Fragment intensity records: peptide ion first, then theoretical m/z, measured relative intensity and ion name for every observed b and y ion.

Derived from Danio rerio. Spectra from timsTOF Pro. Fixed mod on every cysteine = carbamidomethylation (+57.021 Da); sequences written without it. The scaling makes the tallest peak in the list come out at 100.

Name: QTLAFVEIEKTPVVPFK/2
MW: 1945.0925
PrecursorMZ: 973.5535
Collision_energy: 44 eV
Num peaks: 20
230.114 2 b(2)
294.181 13 y(2)
343.198 21 b(3)
391.234 100 y(3)
414.235 17 b(4)
490.302 21 y(4)
561.303 24 b(5)
660.372 17 b(6)
686.424 11 y(6)
787.471 12 y(7)
789.414 11 b(7)
902.498 8 b(8)
915.566 12 y(8)
1031.541 8 b(9)
1044.609 5 y(9)
1157.693 2 y(10)
1260.683 11 b(11)
1286.735 3 y(11)
1385.804 3 y(12)
1555.873 2 b(14)

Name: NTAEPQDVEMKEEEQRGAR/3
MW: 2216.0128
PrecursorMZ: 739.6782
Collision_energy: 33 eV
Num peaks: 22
216.098 28 b(2)
246.156 18 y(2)
287.135 25 b(3)
303.178 37 y(3)
416.178 61 b(4)
423.215 32 y(7)++
487.736 28 y(8)++
551.784 18 y(9)++
617.304 36 y(10)++
681.825 40 y(11)++
716.380 13 y(6)
731.359 28 y(12)++
756.316 12 b(7)
788.873 12 y(13)++
845.422 7 y(7)
852.902 39 y(14)++
855.384 6 b(8)
901.429 79 y(15)++
957.929 30 b(16)++
965.950 100 y(16)++
1001.468 48 y(17)++
1051.992 38 y(18)++

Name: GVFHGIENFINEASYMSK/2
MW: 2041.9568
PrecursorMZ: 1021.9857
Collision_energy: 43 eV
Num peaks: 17
234.145 34 y(2)
365.185 32 y(3)
441.224 100 b(4)
498.246 66 b(5)
528.249 30 y(4)
611.330 38 b(6)
615.281 52 y(5)
686.318 34 y(6)
740.373 47 b(7)
815.360 34 y(7)
854.416 43 b(8)
929.403 38 y(8)
1001.484 33 b(9)
1042.487 10 y(9)
1114.568 11 b(10)
1189.556 47 y(10)
1432.641 18 y(12)

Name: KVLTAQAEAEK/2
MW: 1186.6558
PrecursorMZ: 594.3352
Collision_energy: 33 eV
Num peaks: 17
228.171 21 b(2)
276.155 18 y(2)
341.255 47 b(3)
347.193 35 y(3)
442.302 22 b(4)
476.235 43 y(4)
513.340 16 b(5)
547.272 48 y(5)
641.398 7 b(6)
675.331 25 y(6)
712.435 71 b(7)
746.368 32 y(7)
841.478 26 b(8)
847.416 42 y(8)
912.515 21 b(9)
960.500 100 y(9)
1059.568 19 y(10)

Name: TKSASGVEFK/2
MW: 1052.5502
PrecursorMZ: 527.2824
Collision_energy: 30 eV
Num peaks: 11
230.150 36 b(2)
294.181 91 y(2)
317.182 100 b(3)
423.224 81 y(3)
475.251 45 b(5)
532.273 77 b(6)
579.314 12 y(5)
631.341 12 b(7)
666.346 26 y(6)
737.383 31 y(7)
824.415 46 y(8)

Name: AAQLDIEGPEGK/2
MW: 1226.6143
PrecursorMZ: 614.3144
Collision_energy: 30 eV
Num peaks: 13
271.140 47 b(3)
384.224 36 b(4)
430.230 43 y(4)
487.251 82 y(5)
499.251 57 b(5)
612.335 8 b(6)
616.294 90 y(6)
729.378 64 y(7)
741.378 41 b(7)
798.399 10 b(8)
844.405 100 y(8)
957.489 48 y(9)
1085.547 35 y(10)

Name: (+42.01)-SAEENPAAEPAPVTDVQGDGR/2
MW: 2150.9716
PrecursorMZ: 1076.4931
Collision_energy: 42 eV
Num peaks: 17
232.140 100 y(2)
330.130 81 b(3)
347.167 61 y(3)
404.189 65 y(4)
459.172 77 b(4)
532.247 84 y(5)
573.215 90 b(5)
631.316 13 y(6)
670.268 33 b(6)
741.305 96 b(7)
746.343 49 y(7)
812.342 29 b(8)
847.390 26 y(8)
941.385 48 b(9)
1043.512 19 y(10)
1211.601 13 y(12)
1340.644 30 y(13)

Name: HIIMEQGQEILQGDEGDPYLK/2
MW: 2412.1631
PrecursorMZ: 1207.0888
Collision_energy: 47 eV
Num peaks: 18
251.150 44 b(2)
364.234 28 b(3)
495.275 100 b(4)
520.313 88 y(4)
624.317 41 b(5)
635.340 39 y(5)
692.361 41 y(6)
752.376 21 b(6)
821.404 26 y(7)
936.431 37 y(8)
937.456 32 b(8)
993.452 12 y(9)
1066.499 29 b(9)
1121.511 13 y(10)
1179.583 10 b(10)
1234.595 21 y(11)
1347.679 10 y(12)
1592.774 10 b(14)

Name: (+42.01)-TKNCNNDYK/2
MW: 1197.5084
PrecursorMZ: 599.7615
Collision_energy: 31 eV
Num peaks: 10
310.176 75 y(2)
425.203 47 y(3)
539.246 39 y(4)
546.234 78 b(4)
653.289 24 y(5)
660.277 55 b(5)
774.320 78 b(6)
813.320 100 y(6)
889.347 73 b(7)
927.362 20 y(7)

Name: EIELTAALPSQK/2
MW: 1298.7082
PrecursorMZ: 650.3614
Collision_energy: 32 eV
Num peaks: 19
243.134 3 b(2)
275.171 7 y(2)
362.203 8 y(3)
372.177 28 b(3)
459.256 100 y(4)
485.261 2 b(4)
572.340 21 y(5)
586.308 1 b(5)
643.377 33 y(6)
657.345 6 b(6)
714.414 21 y(7)
728.383 4 b(7)
815.462 44 y(8)
841.467 2 b(8)
928.546 17 y(9)
938.519 1 b(9)
1057.589 5 y(10)
1153.610 3 b(11)
1170.673 1 y(11)

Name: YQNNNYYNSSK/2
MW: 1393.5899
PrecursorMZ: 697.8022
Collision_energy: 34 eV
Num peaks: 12
292.129 62 b(2)
321.177 43 y(3)
435.220 89 y(4)
520.215 54 b(4)
598.283 60 y(5)
634.258 24 b(5)
761.346 100 y(6)
797.321 84 b(6)
875.389 14 y(7)
989.432 49 y(8)
1103.475 17 y(9)
1248.492 63 b(10)